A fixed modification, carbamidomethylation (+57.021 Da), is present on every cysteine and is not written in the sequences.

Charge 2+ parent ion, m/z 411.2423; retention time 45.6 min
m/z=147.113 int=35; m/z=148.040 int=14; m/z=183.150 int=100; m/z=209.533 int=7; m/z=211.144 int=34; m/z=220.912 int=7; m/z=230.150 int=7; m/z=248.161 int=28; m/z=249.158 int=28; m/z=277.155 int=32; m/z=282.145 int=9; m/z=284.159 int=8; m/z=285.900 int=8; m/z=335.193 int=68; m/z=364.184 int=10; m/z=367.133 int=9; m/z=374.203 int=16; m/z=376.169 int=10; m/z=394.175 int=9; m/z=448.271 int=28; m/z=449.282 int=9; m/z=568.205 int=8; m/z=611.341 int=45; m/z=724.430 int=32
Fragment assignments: [(147.113, "y1 +K"), (248.161, "y2 +T"), (335.193, "y3 +S"), (448.271, "y4 +L"), (611.341, "y5 +Y"), (724.430, "y6 +L"), (211.144, "b2 +PL"), (374.203, "b3 +Y"), (230.150, "y2-H2O"), (183.150, "a2"), (249.158, "internal LY-CO"), (277.155, "internal LY"), (364.184, "internal YLS")]
Call: PLYLSTK (99%)
Modified residues: none | Molecular formula: C39H64N8O11 | Matched intensity: 83% | Bonds covered: 6 of 6 | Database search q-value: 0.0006 | Taxon: Homo sapiens | Specificity: one end was not made by the enzyme | Order not fixed by the main ion series: none

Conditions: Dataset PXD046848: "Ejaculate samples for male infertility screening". Organism of origin: Homo sapiens. The study compares the proteome of whole ejaculate with the proteomes of seminal plasma and spermatozoa separated from the same ejaculate. The aim is to judge whether ejaculate can serve as a simple specimen for protein markers of male fertility. Semen came from three healthy normozoospermic fertile donors; each fraction was measured by label-free shotgun proteomics with technical replicate injections. Sample conditions: material: spermatozoa; clinical group: healthy normozoospermic fertile. For digestion, trypsin was used. Analysis was carried out on Q Exactive HF.